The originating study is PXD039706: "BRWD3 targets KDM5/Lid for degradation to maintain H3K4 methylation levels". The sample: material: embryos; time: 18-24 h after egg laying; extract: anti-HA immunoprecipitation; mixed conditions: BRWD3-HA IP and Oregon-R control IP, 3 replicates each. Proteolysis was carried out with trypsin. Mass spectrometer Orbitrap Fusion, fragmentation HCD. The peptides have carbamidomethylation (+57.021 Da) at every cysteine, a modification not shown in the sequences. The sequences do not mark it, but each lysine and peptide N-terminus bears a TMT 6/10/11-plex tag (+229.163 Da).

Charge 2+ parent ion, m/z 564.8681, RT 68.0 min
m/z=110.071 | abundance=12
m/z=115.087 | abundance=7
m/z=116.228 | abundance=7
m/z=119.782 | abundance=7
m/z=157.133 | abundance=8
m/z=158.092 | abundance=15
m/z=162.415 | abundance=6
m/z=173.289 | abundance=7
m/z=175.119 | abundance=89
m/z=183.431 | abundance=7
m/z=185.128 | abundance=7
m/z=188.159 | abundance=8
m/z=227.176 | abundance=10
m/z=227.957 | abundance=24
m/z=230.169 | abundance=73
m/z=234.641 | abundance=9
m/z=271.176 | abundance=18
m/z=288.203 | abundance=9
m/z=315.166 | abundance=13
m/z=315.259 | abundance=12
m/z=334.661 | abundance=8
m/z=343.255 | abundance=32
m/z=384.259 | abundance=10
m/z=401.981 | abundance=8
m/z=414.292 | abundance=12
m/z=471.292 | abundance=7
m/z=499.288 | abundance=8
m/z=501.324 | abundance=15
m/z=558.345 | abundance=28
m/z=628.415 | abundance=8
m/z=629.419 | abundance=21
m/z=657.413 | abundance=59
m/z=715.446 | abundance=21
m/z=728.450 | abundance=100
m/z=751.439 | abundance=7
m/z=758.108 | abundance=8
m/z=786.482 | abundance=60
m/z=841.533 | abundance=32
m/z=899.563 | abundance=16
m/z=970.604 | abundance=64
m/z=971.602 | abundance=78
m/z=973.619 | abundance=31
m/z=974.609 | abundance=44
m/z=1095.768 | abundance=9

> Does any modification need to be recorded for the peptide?
Modifications to report: none.

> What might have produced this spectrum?
1. LASGVALLR | 99%

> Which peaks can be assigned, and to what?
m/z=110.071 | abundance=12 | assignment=unknown
m/z=115.087 | abundance=7 | assignment=unknown
m/z=116.228 | abundance=7 | assignment=unknown
m/z=119.782 | abundance=7 | assignment=unknown
m/z=157.133 | abundance=8 | assignment=int. AL-28
m/z=158.092 | abundance=15 | assignment=y(1)-17
m/z=162.415 | abundance=6 | assignment=unknown
m/z=173.289 | abundance=7 | assignment=unknown
m/z=175.119 | abundance=89 | assignment=y(1)
m/z=183.431 | abundance=7 | assignment=unknown
m/z=185.128 | abundance=7 | assignment=int. AL
m/z=188.159 | abundance=8 | assignment=unknown
m/z=227.176 | abundance=10 | assignment=int. LL
m/z=227.957 | abundance=24 | assignment=unknown
m/z=230.169 | abundance=73 | assignment=tag ion
m/z=234.641 | abundance=9 | assignment=unknown
m/z=271.176 | abundance=18 | assignment=y(2)-17
m/z=288.203 | abundance=9 | assignment=y(2)
m/z=315.166 | abundance=13 | assignment=int. ASGV
m/z=315.259 | abundance=12 | assignment=a(1)
m/z=334.661 | abundance=8 | assignment=unknown
m/z=343.255 | abundance=32 | assignment=b(1)
m/z=384.259 | abundance=10 | assignment=y(3)-17
m/z=401.981 | abundance=8 | assignment=unknown
m/z=414.292 | abundance=12 | assignment=b(2)
m/z=471.292 | abundance=7 | assignment=unknown
m/z=499.288 | abundance=8 | assignment=unknown
m/z=501.324 | abundance=15 | assignment=b(3)
m/z=558.345 | abundance=28 | assignment=b(4)
m/z=628.415 | abundance=8 | assignment=y(6)
m/z=629.419 | abundance=21 | assignment=a(5)
m/z=657.413 | abundance=59 | assignment=b(5)
m/z=715.446 | abundance=21 | assignment=y(7)
m/z=728.450 | abundance=100 | assignment=b(6)
m/z=751.439 | abundance=7 | assignment=unknown
m/z=758.108 | abundance=8 | assignment=unknown
m/z=786.482 | abundance=60 | assignment=y(8)
m/z=841.533 | abundance=32 | assignment=b(7)
m/z=899.563 | abundance=16 | assignment=unknown
m/z=970.604 | abundance=64 | assignment=unknown
m/z=971.602 | abundance=78 | assignment=unknown
m/z=973.619 | abundance=31 | assignment=unknown
m/z=974.609 | abundance=44 | assignment=unknown
m/z=1095.768 | abundance=9 | assignment=unknown